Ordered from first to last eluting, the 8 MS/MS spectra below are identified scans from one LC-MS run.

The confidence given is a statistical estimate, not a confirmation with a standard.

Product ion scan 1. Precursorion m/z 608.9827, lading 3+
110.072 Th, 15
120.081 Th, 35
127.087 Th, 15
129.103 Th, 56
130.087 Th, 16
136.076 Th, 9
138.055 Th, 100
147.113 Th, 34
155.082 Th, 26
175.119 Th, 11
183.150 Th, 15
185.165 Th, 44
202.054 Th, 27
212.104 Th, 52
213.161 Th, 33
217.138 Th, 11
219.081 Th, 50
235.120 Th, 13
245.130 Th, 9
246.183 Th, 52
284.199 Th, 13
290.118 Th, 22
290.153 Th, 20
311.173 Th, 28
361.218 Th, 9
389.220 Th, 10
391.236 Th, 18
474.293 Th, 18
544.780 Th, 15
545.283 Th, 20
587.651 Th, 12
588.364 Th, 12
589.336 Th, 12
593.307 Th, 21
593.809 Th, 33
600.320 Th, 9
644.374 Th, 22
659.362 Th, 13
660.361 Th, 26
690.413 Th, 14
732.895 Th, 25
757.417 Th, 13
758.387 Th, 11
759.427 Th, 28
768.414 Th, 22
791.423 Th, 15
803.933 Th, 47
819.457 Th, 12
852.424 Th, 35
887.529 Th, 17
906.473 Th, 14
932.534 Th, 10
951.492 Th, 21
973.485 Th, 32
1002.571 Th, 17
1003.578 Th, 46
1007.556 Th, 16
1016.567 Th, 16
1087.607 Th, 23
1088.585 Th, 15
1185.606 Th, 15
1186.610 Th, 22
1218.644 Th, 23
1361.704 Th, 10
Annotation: 120.081 -> Imm-F | 129.103 -> y(1)-H2O | 130.087 -> y(1)-NH3 | 147.113 -> y(1) | 155.082 -> b(2)-CH4SO | 219.081 -> b(2) | 246.183 -> y(2) | 290.118 -> b(3) | 290.153 -> internal AAF | 389.220 -> internal AAFV | 474.293 -> y(4) | 587.651 -> precursor-CH4SO³⁺ | 659.362 -> y(12)²⁺ | 660.361 -> y(6) | 732.895 -> y(13)²⁺ | 759.427 -> y(7) | 768.414 -> y(14)²⁺ | 803.933 -> y(15)²⁺ | 887.529 -> y(8) | 1016.567 -> y(9) | 1087.607 -> y(10) | 1218.644 -> y(11)
ID: AM(ox)AAFVMAEKVADIDVK - 0.99

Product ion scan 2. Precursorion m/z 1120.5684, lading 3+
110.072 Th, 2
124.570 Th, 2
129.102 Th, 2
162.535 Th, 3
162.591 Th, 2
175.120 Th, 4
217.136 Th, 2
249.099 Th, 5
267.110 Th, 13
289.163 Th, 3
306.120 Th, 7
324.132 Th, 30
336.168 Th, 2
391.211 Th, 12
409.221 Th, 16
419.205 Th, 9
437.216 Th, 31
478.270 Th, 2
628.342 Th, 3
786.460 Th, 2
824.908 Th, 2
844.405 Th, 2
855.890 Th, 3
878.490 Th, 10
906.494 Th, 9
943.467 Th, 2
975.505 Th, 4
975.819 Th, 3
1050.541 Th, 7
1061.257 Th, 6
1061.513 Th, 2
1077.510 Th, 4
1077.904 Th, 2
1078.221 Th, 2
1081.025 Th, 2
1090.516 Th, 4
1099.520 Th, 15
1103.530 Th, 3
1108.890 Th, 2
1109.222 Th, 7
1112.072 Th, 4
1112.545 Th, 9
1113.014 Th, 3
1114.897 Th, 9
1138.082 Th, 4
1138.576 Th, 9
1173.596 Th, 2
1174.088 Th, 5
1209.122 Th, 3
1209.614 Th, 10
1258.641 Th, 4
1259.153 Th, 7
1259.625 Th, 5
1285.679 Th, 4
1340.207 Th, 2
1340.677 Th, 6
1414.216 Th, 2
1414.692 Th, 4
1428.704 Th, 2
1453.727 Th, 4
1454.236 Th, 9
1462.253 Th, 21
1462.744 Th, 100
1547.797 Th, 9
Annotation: 110.072 -> Imm-H | 175.120 -> y(1) | 249.099 -> b(2)-H2O | 267.110 -> b(2) | 289.163 -> y(2) | 306.120 -> b(3)-H2O | 324.132 -> b(3) | 409.221 -> a(4) | 419.205 -> b(4)-H2O | 437.216 -> b(4) | 628.342 -> y(5) | 824.908 -> y(14)²⁺ | 844.405 -> b(7) | 878.490 -> y(7) | 943.467 -> b(8) | 975.505 -> y(8)-H2O | 1050.541 -> y(9) | 1081.025 -> y(19)-NH3²⁺ | 1114.897 -> precursor-NH3³⁺ | 1138.082 -> y(20)²⁺ | 1138.576 -> y(20)²⁺+i | 1173.596 -> y(21)²⁺ | 1174.088 -> y(21)²⁺+i | 1209.122 -> y(22)²⁺ | 1258.641 -> y(23)²⁺ | 1259.153 -> y(23)²⁺+i | 1453.727 -> y(26)-NH3²⁺ | 1454.236 -> y(26)-NH3²⁺+i | 1462.253 -> y(26)²⁺ | 1462.744 -> b(27)-H2O²⁺
ID: EHGIPFYVAAPLSTIDRETPDGDHIPIENR - 0.90

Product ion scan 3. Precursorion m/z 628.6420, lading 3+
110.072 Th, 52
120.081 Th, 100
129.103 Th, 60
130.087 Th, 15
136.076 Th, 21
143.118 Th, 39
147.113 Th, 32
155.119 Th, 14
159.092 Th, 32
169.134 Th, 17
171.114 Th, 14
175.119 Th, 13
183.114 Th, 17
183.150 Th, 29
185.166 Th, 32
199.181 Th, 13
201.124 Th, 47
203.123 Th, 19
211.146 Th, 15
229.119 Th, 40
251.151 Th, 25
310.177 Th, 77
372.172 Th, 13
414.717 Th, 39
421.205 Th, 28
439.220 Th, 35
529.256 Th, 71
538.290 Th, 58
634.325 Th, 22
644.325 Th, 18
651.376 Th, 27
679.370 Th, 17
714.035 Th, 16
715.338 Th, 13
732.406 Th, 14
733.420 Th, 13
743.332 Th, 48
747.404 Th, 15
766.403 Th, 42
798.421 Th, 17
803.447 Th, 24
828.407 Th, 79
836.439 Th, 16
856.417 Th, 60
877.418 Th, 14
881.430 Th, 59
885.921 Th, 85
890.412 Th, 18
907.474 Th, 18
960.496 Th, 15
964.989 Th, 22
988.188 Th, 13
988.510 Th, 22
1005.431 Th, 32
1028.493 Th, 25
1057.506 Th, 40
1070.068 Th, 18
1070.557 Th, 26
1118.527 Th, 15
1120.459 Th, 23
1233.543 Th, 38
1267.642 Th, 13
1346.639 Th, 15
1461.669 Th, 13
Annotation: 120.081 -> Imm-F | 129.103 -> y(1)-H2O | 130.087 -> y(1)-NH3 | 136.076 -> Imm-Y | 147.113 -> y(1) | 201.124 -> a(2) | 229.119 -> b(2) | 310.177 -> y(2) | 372.172 -> b(6)²⁺ | 421.205 -> y(3)-H2O | 439.220 -> y(3) | 538.290 -> y(4) | 651.376 -> y(5) | 715.338 -> a(6) | 743.332 -> b(6) | 766.403 -> y(6) | 828.407 -> y(13)²⁺ | 856.417 -> b(7) | 881.430 -> y(7) | 885.921 -> y(14)²⁺ | 1028.493 -> y(8) | 1118.527 -> b(9) | 1233.543 -> b(10) | 1346.639 -> b(11)
ID: LDNDRELFDDIVEYK - 0.99

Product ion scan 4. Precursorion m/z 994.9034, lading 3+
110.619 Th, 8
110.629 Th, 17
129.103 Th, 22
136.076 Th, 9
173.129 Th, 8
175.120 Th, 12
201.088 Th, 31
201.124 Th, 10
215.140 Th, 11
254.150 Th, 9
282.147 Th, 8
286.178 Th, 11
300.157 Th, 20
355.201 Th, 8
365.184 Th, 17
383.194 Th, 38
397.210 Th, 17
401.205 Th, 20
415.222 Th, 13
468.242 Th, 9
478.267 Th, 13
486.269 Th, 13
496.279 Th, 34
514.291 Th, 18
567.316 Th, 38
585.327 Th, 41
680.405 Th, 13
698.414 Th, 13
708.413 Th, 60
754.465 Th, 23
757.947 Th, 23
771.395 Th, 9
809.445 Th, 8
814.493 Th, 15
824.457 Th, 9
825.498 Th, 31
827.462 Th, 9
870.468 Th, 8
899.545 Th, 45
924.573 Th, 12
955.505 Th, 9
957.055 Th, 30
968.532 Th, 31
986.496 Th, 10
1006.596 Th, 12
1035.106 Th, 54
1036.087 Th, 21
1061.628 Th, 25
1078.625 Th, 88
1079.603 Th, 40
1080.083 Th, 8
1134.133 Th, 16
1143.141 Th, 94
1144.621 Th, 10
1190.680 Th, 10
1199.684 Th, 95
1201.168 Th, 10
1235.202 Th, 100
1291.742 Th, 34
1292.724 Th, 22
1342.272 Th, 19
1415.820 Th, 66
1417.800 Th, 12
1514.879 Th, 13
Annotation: 173.129 -> internal VT-CO | 175.120 -> y(1) | 201.088 -> b(2) | 201.124 -> internal VT | 215.140 -> internal TL | 282.147 -> b(3)-H2O | 286.178 -> internal TLA | 300.157 -> b(3) | 355.201 -> internal PEK | 383.194 -> b(4)-H2O | 401.205 -> b(4) | 496.279 -> b(5)-H2O | 514.291 -> b(5) | 567.316 -> b(6)-H2O | 585.327 -> b(6) | 680.405 -> b(7)-H2O | 698.414 -> b(7) | 708.413 -> y(13)²⁺ | 754.465 -> y(7) | 757.947 -> y(14)²⁺ | 809.445 -> b(8)-H2O | 814.493 -> y(15)²⁺ | 825.498 -> y(8) | 827.462 -> b(8) | 899.545 -> y(17)²⁺ | 924.573 -> y(9) | 957.055 -> y(18)²⁺ | 1006.596 -> y(19)²⁺ | 1035.106 -> y(20)²⁺ | 1061.628 -> y(10) | 1078.625 -> y(21)²⁺ | 1079.603 -> b(21)²⁺ | 1134.133 -> y(22)-H2O²⁺ | 1143.141 -> y(22)²⁺ | 1190.680 -> y(23)-H2O²⁺ | 1199.684 -> y(23)²⁺ | 1235.202 -> y(24)²⁺ | 1291.742 -> y(25)²⁺ | 1342.272 -> y(26)²⁺ | 1415.820 -> y(13) | 1514.879 -> y(14)
ID: EAVTLALESGVDGIIVPEKHVAPVQALAR - 0.99

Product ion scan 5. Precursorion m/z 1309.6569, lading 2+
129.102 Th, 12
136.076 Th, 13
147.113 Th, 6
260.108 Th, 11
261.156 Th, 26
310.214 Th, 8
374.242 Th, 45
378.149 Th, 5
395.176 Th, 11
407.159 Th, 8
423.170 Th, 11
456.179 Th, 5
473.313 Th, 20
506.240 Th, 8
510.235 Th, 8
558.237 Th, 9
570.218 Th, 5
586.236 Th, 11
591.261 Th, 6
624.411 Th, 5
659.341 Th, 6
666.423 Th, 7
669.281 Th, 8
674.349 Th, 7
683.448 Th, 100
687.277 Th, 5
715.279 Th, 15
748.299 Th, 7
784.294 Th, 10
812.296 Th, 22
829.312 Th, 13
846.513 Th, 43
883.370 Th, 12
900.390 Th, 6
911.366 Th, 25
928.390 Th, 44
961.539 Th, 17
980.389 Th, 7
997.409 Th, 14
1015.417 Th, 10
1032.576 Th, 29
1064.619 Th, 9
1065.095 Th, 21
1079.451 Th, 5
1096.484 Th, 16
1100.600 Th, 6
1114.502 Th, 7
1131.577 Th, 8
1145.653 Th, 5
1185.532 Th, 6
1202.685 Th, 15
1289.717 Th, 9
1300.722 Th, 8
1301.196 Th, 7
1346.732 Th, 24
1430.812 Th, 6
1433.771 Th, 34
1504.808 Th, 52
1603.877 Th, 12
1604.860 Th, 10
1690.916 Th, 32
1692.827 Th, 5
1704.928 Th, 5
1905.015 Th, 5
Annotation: 129.102 -> y(1)-H2O | 136.076 -> Imm-Y | 147.113 -> y(1) | 260.108 -> b(3) | 261.156 -> y(2) | 310.214 -> internal PLV | 374.242 -> y(3) | 395.176 -> a(4) | 407.159 -> internal YEN | 423.170 -> b(4) | 456.179 -> internal YYE | 473.313 -> y(4) | 558.237 -> a(5) | 586.236 -> b(5) | 666.423 -> y(6)-NH3 | 683.448 -> y(6) | 715.279 -> b(6) | 812.296 -> b(7)-NH3 | 846.513 -> y(7) | 911.366 -> b(8)-NH3 | 928.390 -> b(8) | 961.539 -> y(8) | 997.409 -> b(9)-H2O | 1015.417 -> b(9) | 1032.576 -> y(9) | 1096.484 -> b(10)-H2O | 1114.502 -> b(10) | 1145.653 -> y(10) | 1185.532 -> b(11) | 1202.685 -> y(11) | 1289.717 -> y(12) | 1346.732 -> y(13) | 1433.771 -> y(14) | 1504.808 -> y(15) | 1603.877 -> y(16) | 1690.916 -> y(17)
ID: AGMYYENVSVASGSGIADYPLVLNK - 0.99

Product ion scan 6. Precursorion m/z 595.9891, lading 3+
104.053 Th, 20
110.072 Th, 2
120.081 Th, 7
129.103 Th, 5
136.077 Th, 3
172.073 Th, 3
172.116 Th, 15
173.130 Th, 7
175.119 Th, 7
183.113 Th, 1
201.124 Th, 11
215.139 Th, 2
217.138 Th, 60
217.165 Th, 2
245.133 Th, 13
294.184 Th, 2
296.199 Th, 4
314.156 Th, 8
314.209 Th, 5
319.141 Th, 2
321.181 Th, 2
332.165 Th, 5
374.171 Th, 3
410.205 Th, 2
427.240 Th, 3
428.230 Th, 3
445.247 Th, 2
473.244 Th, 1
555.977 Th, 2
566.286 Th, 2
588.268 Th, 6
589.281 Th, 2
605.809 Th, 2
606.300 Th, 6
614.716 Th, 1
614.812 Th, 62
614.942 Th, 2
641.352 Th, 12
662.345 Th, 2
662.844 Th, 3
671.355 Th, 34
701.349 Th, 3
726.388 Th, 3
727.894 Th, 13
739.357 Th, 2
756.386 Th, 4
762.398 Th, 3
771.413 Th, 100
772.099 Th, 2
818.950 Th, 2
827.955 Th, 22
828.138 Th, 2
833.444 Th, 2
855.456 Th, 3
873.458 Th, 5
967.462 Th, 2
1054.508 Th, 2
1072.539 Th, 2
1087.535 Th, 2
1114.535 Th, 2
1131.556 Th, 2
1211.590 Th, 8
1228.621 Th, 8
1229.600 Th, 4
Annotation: 104.053 -> Imm-M | 120.081 -> Imm-F | 136.077 -> Imm-Y | 173.130 -> internal LS-CO | 175.119 -> y(1) | 183.113 -> internal LS-H2O | 201.124 -> internal LS | 217.138 -> a(2) | 245.133 -> b(2) | 296.199 -> internal LSI-H2O | 314.156 -> b(3)-H2O | 314.209 -> internal LSI | 321.181 -> y(4)²⁺ | 332.165 -> b(3) | 374.171 -> internal PFE | 427.240 -> b(4)-H2O | 428.230 -> y(6)²⁺ | 445.247 -> b(4) | 473.244 -> internal PFEV | 566.286 -> y(8)²⁺ | 588.268 -> internal PFEVD | 605.809 -> y(9)-H2O²⁺ | 606.300 -> y(9)-NH3²⁺ | 614.812 -> y(9)²⁺ | 641.352 -> y(4) | 662.345 -> y(10)-H2O²⁺ | 662.844 -> y(10)-NH3²⁺ | 671.355 -> y(10)²⁺ | 727.894 -> y(11)²⁺ | 739.357 -> y(5)-NH3 | 756.386 -> y(5) | 762.398 -> y(12)-H2O²⁺ | 771.413 -> y(12)²⁺ | 818.950 -> y(13)-H2O²⁺ | 827.955 -> y(13)²⁺ | 855.456 -> y(6) | 967.462 -> y(7)-NH3 | 1114.535 -> y(8)-NH3 | 1131.556 -> y(8) | 1211.590 -> y(9)-NH3 | 1228.621 -> y(9)
ID: MLSILPFEVDFYRR - 0.99

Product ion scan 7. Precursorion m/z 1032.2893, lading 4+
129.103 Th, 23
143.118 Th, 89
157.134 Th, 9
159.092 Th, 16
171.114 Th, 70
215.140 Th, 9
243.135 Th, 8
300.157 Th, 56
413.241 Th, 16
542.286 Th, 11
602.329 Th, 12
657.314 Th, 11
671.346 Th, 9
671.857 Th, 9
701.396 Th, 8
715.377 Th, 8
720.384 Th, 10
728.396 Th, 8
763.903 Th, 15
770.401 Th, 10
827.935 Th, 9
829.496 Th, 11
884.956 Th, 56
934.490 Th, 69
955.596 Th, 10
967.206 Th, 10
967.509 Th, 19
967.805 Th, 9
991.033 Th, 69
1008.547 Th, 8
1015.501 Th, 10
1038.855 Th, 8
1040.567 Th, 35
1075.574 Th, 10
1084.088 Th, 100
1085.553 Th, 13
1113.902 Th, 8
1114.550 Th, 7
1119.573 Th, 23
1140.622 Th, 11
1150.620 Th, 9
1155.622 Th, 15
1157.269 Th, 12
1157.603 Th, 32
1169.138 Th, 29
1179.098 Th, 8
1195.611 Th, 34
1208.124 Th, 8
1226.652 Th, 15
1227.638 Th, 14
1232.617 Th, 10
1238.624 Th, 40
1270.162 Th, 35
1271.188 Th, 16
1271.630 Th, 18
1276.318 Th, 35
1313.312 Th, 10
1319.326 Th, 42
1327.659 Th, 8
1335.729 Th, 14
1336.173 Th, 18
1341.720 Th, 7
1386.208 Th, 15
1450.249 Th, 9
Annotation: 143.118 -> a(2) | 171.114 -> b(2) | 215.140 -> internal TI | 243.135 -> internal EL | 300.157 -> b(3) | 413.241 -> b(4) | 542.286 -> b(5) | 602.329 -> y(5) | 657.314 -> b(6) | 701.396 -> y(6) | 720.384 -> y(12)²⁺ | 763.903 -> y(13)²⁺ | 770.401 -> b(7) | 827.935 -> y(14)²⁺ | 829.496 -> y(7) | 884.956 -> y(15)²⁺ | 934.490 -> y(16)²⁺ | 991.033 -> y(17)²⁺ | 1015.501 -> b(19)-NH3²⁺ | 1040.567 -> y(18)²⁺ | 1075.574 -> y(19)-NH3²⁺ | 1084.088 -> y(19)²⁺ | 1119.573 -> y(30)³⁺ | 1140.622 -> y(20)²⁺ | 1157.269 -> y(31)³⁺ | 1157.603 -> y(31)³⁺+i | 1169.138 -> y(21)²⁺ | 1195.611 -> y(32)³⁺ | 1226.652 -> y(22)²⁺ | 1227.638 -> b(23)-H2O²⁺ | 1238.624 -> y(33)³⁺ | 1270.162 -> y(23)²⁺ | 1276.318 -> y(34)³⁺ | 1319.326 -> y(35)³⁺ | 1386.208 -> y(25)²⁺ | 1450.249 -> y(26)²⁺
ID: AVELEDLNETIKTMSDGISVLVNQSSEEHKKVLENAR - 0.99

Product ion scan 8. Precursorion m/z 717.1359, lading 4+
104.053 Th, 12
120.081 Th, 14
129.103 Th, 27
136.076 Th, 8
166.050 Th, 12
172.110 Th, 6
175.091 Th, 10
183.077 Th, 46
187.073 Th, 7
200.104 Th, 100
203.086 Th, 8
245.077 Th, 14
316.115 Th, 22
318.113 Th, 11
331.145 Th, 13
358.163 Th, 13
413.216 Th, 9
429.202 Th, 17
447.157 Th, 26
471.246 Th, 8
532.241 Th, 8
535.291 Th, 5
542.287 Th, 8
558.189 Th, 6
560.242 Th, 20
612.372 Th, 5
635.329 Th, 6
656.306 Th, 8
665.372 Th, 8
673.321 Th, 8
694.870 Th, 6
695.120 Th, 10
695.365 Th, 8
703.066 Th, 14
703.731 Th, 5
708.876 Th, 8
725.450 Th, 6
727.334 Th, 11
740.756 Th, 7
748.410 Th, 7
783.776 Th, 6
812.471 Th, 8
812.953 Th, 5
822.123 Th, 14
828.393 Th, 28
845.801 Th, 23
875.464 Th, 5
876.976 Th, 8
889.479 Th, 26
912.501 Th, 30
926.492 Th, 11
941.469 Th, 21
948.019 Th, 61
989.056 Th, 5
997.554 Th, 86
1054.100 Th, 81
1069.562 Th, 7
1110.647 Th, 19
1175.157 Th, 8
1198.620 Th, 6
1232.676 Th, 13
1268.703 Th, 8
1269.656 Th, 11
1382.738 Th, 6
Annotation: 104.053 -> Imm-M | 129.103 -> y(1)-H2O | 172.110 -> a(2) | 175.091 -> internal MA-CO | 183.077 -> b(2)-NH3 | 187.073 -> internal AD | 200.104 -> b(2) | 203.086 -> internal MA | 245.077 -> internal DE | 316.115 -> internal ADE | 318.113 -> internal MAD | 331.145 -> b(3) | 358.163 -> internal DEI | 413.216 -> y(3) | 429.202 -> internal ADEI | 447.157 -> internal MADE | 471.246 -> y(8)²⁺ | 535.291 -> y(9)²⁺ | 635.329 -> y(11)²⁺ | 656.306 -> y(5) | 665.372 -> y(18)³⁺ | 703.066 -> y(19)³⁺ | 727.334 -> y(6) | 740.756 -> y(20)³⁺ | 748.410 -> y(13)²⁺ | 783.776 -> y(21)³⁺ | 812.471 -> y(14)²⁺ | 822.123 -> y(22)³⁺ | 828.393 -> y(7) | 845.801 -> y(23)³⁺ | 876.976 -> y(15)²⁺ | 889.479 -> y(24)³⁺ | 912.501 -> y(16)²⁺ | 941.469 -> y(8) | 948.019 -> y(17)²⁺ | 989.056 -> y(18)-NH3²⁺ | 997.554 -> y(18)²⁺ | 1054.100 -> y(19)²⁺ | 1069.562 -> y(9) | 1110.647 -> y(20)²⁺ | 1175.157 -> y(21)²⁺ | 1198.620 -> y(10) | 1232.676 -> y(22)²⁺ | 1269.656 -> y(11) | 1382.738 -> y(12)
ID: AQMADEIIVAAEKLLAEKLTANEHEK - 0.99

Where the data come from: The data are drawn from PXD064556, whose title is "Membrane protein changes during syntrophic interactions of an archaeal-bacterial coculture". Organisms in this study: Nitratidesulfovibrio vulgaris str. Hildenborough and Methanococcus maripaludis S2. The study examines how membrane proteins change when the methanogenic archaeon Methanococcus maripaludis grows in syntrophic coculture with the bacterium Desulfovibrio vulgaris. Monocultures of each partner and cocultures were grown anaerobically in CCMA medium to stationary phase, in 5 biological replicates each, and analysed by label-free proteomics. Conditions of this sample: material: whole cells; medium: CCMA medium, anaerobic, 37 °C; time: stationary phase. The digesting enzyme was trypsin. Instrument: Orbitrap Exploris 480, HCD.